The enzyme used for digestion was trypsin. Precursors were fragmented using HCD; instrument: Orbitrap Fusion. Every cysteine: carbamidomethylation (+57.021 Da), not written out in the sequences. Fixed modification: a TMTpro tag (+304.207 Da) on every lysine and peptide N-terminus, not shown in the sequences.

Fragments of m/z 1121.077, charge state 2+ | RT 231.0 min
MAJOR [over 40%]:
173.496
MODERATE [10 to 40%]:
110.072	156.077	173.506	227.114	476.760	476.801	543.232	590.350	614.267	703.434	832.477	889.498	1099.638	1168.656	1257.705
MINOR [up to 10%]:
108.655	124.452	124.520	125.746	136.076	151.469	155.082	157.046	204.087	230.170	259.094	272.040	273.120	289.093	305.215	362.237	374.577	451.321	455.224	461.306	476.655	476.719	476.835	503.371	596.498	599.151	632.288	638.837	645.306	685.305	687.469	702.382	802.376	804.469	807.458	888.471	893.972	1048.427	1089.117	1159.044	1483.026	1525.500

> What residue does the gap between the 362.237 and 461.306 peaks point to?
The observed gap, 99.069, agrees with the residue mass of valine (V), 99.068.

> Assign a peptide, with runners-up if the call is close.
  GVEIEGPLSAQTNWDIAH [0.99]

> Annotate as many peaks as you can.
mz,ion
110.072,imm(H)
156.077,y1
227.114,y2
305.215,whole tag
362.237,b1
455.224,y4
461.306,b2
590.350,b3
703.434,b4
832.477,b5
889.498,b6
1099.638,b8
1168.656,b9-H2O
1257.705,b10

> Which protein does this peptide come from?
Proteasome subunit beta type-4 (Psmb4, P99026), residues 241 to 258.

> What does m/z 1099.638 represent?
That peak, m/z 1099.638, is b8: the first 8 residues (GVEIEGPL), charge 1+.